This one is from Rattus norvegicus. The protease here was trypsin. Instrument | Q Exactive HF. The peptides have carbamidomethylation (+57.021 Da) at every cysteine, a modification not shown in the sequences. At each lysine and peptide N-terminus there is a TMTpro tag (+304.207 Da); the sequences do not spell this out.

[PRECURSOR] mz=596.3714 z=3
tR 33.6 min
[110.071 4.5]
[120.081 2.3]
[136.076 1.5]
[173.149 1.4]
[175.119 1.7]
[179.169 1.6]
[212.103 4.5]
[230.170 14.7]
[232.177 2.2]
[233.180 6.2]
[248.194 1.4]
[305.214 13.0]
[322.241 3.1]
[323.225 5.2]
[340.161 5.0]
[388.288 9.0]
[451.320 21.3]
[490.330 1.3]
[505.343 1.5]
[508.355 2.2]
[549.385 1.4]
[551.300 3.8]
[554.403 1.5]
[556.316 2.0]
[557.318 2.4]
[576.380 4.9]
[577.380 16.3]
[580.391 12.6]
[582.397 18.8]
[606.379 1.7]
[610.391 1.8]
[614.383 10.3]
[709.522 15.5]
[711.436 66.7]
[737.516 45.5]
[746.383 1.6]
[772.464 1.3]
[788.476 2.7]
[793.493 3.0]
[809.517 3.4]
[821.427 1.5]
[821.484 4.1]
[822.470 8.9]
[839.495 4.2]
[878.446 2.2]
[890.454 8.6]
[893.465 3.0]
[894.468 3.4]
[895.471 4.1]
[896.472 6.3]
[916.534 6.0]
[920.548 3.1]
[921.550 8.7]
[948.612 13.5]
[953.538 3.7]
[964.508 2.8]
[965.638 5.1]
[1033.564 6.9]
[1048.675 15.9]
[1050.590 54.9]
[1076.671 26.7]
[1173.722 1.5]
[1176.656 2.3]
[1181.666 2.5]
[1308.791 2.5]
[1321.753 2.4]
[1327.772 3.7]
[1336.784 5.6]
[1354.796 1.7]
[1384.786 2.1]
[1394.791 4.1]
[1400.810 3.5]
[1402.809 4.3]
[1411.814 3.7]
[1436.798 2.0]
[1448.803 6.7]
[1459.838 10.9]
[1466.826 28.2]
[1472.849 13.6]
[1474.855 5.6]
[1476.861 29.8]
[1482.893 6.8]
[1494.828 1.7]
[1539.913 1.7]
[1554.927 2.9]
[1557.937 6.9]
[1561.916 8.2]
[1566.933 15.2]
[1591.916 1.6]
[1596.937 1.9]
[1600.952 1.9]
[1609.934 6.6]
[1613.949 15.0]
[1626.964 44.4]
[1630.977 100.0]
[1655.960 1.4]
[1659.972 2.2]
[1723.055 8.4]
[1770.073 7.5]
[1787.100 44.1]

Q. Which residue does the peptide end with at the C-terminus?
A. K, that is, lysine.

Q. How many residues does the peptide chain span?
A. Length: 7 residues.

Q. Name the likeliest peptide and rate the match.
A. {"KPNQPYK": "very high"}

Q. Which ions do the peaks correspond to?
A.
m/z 711.44: y3
m/z 1050.59: y6
m/z 737.52: b1
m/z 1787.10: p
m/z 1076.67: b4
m/z 451.32: y1
m/z 1048.68: a4
m/z 709.52: a1
m/z 948.61: b3
m/z 305.21: intact tag
m/z 614.38: y2
m/z 822.47: y4-NH3
m/z 1033.56: y6-NH3
m/z 1336.78: b6
m/z 340.16: int PNQ
m/z 839.50: y4
m/z 821.48: y4-H2O
m/z 953.54: y5
m/z 1308.79: a6
m/z 1173.72: b5
m/z 136.08: Y immonium